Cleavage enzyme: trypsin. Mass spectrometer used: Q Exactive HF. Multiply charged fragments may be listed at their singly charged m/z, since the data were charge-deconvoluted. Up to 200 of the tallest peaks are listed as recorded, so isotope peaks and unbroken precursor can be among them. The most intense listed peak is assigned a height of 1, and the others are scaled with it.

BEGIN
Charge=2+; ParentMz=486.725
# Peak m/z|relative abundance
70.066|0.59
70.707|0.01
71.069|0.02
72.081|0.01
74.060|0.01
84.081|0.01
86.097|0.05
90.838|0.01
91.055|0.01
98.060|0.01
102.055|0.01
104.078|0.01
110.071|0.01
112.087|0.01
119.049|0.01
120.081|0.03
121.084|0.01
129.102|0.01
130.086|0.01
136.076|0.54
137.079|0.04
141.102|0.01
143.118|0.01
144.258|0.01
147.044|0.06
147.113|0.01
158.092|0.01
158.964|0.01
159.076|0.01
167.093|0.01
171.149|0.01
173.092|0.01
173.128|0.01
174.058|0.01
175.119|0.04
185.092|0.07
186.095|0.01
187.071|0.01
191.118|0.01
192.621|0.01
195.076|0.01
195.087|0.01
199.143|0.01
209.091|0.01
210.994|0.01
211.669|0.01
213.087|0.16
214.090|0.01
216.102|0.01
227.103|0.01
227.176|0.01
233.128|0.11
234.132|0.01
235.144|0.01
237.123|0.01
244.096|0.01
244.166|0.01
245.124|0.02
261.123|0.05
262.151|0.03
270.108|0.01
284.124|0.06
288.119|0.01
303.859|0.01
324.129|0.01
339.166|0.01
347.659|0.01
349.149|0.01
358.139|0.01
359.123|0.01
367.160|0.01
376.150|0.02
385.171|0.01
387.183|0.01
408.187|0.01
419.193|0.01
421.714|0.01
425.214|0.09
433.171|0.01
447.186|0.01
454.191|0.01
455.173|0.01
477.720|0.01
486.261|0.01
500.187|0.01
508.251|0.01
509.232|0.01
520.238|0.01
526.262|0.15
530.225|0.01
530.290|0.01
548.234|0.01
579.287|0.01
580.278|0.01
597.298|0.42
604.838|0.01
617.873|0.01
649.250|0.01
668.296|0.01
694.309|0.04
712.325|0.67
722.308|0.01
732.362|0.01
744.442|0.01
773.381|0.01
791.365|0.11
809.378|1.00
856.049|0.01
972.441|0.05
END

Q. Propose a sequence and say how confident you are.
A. YPDATYSR (99%)

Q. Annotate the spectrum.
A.
- y1, 175.119
- y2, 262.151
- y3, 425.214
- y4, 526.262
- y5, 597.298
- y6, 712.325
- y7, 809.378
- b2, 261.123
- b3, 376.150
- b4, 447.186
- b5, 548.234
- y1-NH3, 158.092
- y2-NH3, 245.124
- y3-NH3, 408.187
- y4-H2O, 508.251
- y4-NH3, 509.232
- y5-H2O, 579.287
- y6-H2O, 694.309
- y6-H2O 2+, 347.659
- y7-H2O, 791.365
- b3-H2O, 358.139
- b5-H2O, 530.225
- a2, 233.128
- a4, 419.193
- a5, 520.238
- precursor-H2O 2+, 477.720
- precursor, 972.441
- int. DA-CO, 159.076
- int. AT, 173.092
- int. PD-CO, 185.092
- int. DA, 187.071
- int. PD, 213.087
- int. DAT-H2O, 270.108
- int. PDA, 284.124
- int. DAT, 288.119
- int. PDAT, 385.171
- imm(P), 70.066
- imm(T), 74.060
- imm(R-NH3), 112.087
- imm(Y), 136.076
- imm(P) 13C, 71.069
- imm(Y) 13C, 137.079
- int. PD-CO 13C, 186.095
- int. PD 13C, 214.090
- a2 13C, 234.132

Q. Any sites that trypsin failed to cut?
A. It has none.

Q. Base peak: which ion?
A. The peak at m/z 809.378 is the ion y7, which here means the last 7 residues (PDATYSR), charge 1+.

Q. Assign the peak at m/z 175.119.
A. The ion at m/z 175.119 is y1, corresponding to the last residue (R), charge 1+.